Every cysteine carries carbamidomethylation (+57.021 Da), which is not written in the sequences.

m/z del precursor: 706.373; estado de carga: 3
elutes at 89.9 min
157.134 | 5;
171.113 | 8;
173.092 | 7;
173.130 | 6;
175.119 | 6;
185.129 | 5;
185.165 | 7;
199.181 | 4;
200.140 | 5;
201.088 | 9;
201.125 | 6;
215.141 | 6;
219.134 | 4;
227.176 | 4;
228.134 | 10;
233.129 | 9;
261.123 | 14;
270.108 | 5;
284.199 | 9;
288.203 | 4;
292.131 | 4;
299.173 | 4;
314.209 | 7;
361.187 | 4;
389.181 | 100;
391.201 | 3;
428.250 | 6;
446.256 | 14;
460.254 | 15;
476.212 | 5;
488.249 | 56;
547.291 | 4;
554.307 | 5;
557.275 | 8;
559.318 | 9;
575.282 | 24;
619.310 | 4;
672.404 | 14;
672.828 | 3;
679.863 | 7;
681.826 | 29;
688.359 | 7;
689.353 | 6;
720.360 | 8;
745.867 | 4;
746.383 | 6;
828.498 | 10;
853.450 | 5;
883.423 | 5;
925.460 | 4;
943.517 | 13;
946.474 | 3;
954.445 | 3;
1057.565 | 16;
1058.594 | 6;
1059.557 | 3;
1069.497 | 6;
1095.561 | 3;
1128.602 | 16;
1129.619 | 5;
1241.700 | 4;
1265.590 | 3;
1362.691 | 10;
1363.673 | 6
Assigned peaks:
  175.119 y1
  288.203 y2
  619.310 y5
  720.360 y6
  883.423 y7
  954.445 y8
  1069.497 y9
  1265.590 y11
  681.826 y12²⁺
  745.867 y13²⁺
  201.088 b2
  672.828 y12-H2O²⁺
  270.108 b3-H2O
  173.092 a2
ID: AESLLLKPPVDAYTDSELR
Estimated confidence: 0.99
Not ruled out: none close
PTMs: none
Elemental formula: C94H153N23O32
Calculated monoisotopic mass: 2116.1052 Da
Matched intensity: 16%
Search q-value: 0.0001
Protein match: WD repeat-containing protein 76 (Wdr76, A0A9J7G8W8)
Residues: 107-125
Species: Cricetulus griseus
Observed mass: 2116.097 Da
Stretches of unproven order: A1-E2, S3-L6, P9-V10, D15-E17

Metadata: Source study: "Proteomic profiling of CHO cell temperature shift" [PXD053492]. The biological material was derived from Cricetulus griseus. The sample: strain: CHO-K1 (monoclonal antibody producing); material: cells; medium: SFM-II; treatment: 37 °C (no shift). The digest was prepared with trypsin. Spectra were acquired by HCD fragmentation; the instrument was Orbitrap Eclipse.